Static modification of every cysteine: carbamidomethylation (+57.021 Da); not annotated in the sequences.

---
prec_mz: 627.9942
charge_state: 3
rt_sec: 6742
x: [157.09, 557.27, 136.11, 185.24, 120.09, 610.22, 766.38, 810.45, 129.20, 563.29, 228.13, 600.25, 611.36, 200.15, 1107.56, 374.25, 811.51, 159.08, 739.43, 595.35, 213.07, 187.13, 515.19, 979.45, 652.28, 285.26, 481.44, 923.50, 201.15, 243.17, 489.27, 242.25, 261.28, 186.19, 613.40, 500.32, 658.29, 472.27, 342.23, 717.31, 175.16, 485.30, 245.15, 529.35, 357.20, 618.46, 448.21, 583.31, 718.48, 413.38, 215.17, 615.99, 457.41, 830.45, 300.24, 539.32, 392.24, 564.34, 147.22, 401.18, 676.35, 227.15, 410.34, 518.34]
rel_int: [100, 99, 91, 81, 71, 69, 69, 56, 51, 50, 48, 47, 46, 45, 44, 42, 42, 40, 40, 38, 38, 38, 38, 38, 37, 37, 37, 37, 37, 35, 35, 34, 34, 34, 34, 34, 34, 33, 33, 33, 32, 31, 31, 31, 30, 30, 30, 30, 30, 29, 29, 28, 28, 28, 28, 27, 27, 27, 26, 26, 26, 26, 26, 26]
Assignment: ALGAYSLVGANVNYDINK
Assignment confidence: secure
Also possible: -
Chemical formula: C84H132N22O27; Calculated mass: 1880.9632 Da; Mass error: -1.3 ppm; Bond coverage: 12 of 17; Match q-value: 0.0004; Measured neutral mass: 1880.961 Da; Order not shown by the fragments: A1-L2, A4-S6, G9-A10, N11-V12
Fragment assignments:
y1 +K 147.22
y2 +N 261.28
y3 +I 374.25
y4 +D 489.27
y5 +Y 652.28
y6 +N 766.38
y8 +NV 979.45
y10 +GA 1107.56
b2 +AL 185.24
b3 +G 242.25
b6 +AYS 563.29
b7 +L 676.35
b13^2 615.99
y2-H2O 243.17
a2 157.09
a5 448.21
imm. Y 136.11

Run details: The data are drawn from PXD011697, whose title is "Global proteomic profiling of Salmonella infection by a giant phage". Recorded for this sample: organism: Salmonella enterica serovar Typhimurium; material: cells; medium: M9CA medium with glucose. Enzyme: trypsin. Spectra were acquired on Orbitrap Fusion Lumos. Low-resolution MS/MS; allow 0.5 m/z on fragment masses.